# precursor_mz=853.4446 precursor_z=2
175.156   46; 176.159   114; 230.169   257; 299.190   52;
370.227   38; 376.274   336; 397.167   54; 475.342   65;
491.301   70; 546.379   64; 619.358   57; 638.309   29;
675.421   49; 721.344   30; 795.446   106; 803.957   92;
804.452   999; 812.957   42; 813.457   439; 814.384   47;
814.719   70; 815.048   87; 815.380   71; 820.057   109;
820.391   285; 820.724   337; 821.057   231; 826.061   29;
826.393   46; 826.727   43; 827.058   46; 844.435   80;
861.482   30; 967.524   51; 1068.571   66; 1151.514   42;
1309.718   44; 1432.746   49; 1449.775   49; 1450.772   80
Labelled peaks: 376.274 [y1]; 475.342 [y2]; 546.379 [y3]; 675.421 [y4]; 967.524 [y6]; 1068.571 [y7]; 1309.718 [y10]; 397.167 [b1]; 638.309 [b4]; 370.227 [b2-H3PO4]; 721.344 [b5-H2O]; 844.435 [p-H2O^2]; 230.169 [whole tag]
Candidate sequences:
1. [TMT6plex]-S[Phospho]AGLTYEEAVK[TMT6plex] (prob. 0.99)
Elemental formula: C67[13C]8H123N14[15N]2O26P; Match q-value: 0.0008; Protein: Aspartate-semialdehyde dehydrogenase (asd, Q97N16); Residues: 40-50; Neutral mass: 1704.875 Da; Order not fixed by the main ion series: A2-L4, Y6-E7

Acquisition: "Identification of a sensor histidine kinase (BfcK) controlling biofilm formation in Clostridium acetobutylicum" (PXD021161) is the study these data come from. Sample from Clostridium acetobutylicum. Experimental condition: medium: P2 fermentation medium. The sample was digested using trypsin. Mass spectrometer: Q Exactive. Fragmentation method: HCD.